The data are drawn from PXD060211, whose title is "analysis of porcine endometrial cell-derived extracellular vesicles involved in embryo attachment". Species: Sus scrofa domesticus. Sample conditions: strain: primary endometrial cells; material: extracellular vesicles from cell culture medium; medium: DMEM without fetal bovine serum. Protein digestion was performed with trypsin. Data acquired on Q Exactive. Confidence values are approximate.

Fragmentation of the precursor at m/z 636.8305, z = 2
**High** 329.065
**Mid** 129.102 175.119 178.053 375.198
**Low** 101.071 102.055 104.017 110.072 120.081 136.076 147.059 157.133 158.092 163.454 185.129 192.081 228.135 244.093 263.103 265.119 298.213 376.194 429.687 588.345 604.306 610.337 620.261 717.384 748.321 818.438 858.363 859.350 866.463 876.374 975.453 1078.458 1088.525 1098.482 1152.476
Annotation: 175.119 -> y1 +R, 376.194 -> y3 +SN, 620.261 -> y5 +ED, 748.321 -> y6 +Q, 876.374 -> y7 +Q, 975.453 -> y8 +V, 1088.525 -> y9 +L, 185.129 -> b2 +AL, 298.213 -> b3 +L, 158.092 -> y1-NH3, 858.363 -> y7-H2O, 859.350 -> y7-NH3, 429.687 -> y7-H2O^2, 157.133 -> a2, 101.071 -> Q immonium, 102.055 -> E immonium
Best hit: ALLVQQEDSNR
How sure: almost certain, 99%
Mods: none; Explained intensity: 29%; Precursor neutral mass: 1271.646 Da; Order not fixed by the main ion series: A1-L2, E7-D8, S9-N10